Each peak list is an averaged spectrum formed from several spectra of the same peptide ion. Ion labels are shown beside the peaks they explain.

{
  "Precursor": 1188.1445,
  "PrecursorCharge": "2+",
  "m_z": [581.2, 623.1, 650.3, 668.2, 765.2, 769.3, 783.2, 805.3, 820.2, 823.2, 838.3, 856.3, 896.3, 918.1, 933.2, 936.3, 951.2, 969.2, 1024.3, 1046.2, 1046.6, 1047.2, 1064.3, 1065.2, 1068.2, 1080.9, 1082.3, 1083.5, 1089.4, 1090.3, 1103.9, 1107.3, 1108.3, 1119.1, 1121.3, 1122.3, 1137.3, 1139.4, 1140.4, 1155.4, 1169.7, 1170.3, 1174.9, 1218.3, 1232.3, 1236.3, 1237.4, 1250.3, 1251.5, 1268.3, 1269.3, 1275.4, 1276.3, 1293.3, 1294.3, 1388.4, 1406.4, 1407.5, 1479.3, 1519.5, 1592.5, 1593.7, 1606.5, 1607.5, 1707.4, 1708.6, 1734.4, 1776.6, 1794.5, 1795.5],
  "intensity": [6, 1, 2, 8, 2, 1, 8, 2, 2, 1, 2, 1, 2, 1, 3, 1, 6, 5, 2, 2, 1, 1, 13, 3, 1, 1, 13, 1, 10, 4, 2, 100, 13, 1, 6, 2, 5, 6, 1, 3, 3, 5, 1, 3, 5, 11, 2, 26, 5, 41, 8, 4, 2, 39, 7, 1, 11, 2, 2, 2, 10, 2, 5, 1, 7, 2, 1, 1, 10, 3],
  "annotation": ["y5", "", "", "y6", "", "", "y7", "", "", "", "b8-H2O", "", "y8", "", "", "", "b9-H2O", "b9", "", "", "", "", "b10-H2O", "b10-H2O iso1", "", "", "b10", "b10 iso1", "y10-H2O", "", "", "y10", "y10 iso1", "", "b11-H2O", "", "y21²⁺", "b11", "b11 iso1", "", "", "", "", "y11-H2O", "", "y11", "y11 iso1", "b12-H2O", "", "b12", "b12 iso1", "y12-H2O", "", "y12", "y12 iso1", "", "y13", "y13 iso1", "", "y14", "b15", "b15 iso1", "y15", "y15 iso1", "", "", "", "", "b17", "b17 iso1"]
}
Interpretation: TILLSIQSLLGEPNIDSPLNTH [0.99]
Modifications: none
Chemical formula: C105H175N27O35
Monoisotopic mass: 2374.2744 Da
Explained intensity: 84%
Bonds covered: 11 of 21
Source protein: Ubiquitin-conjugating enzyme E2 C (UBE2C, O00762)
Protein positions: 130-151
Species: Homo sapiens

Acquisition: Origin (species): Homo sapiens. The spectra were recorded with CID fragmentation. Low-resolution MS/MS; allow 0.5 m/z on fragment masses.